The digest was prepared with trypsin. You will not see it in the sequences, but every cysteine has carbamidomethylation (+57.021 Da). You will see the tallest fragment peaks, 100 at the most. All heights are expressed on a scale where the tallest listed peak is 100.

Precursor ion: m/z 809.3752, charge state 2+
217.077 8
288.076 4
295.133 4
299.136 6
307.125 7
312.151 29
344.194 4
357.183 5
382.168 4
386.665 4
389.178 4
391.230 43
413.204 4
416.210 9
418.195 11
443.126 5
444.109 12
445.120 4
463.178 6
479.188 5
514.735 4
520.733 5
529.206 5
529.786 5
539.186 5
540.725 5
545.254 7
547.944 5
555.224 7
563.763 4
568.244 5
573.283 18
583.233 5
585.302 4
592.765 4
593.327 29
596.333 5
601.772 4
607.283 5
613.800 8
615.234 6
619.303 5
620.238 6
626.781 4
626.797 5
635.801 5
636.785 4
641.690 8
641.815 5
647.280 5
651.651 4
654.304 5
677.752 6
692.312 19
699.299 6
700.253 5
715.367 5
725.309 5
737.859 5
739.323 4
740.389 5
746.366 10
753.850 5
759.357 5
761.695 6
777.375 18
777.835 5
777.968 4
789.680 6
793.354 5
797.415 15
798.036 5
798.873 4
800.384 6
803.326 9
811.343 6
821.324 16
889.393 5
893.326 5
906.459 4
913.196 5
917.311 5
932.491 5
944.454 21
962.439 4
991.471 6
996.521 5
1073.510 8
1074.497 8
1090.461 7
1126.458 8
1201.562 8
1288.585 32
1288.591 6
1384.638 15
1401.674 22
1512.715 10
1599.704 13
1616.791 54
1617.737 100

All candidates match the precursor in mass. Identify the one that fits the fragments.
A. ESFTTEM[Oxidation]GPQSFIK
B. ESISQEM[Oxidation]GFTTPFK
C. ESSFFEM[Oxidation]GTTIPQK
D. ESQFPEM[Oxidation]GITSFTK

The peptide is ESISQEM[Oxidation]GFTTPFK (B).

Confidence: almost certain
Identified fragments: p = 1617.74 | y3 = 391.23 | y11 = 1288.59 | b3-H2O = 312.15 | y5 = 593.33 | y12 = 1401.67 | y8 = 944.45 | p-CH4SO++ = 777.38 | b7 = 821.32 | y12-NH3 = 1384.64 | y7 = 797.42 | internal SISQ = 416.21 | b7-H2O = 803.33 | y9 = 1073.51 | b10 = 1126.46 | y10 = 1201.56 | b5 = 545.25 | p-H2O++ = 800.38 | y11-H2O++ = 635.80 | y6 = 740.39 | y10-NH3++ = 592.77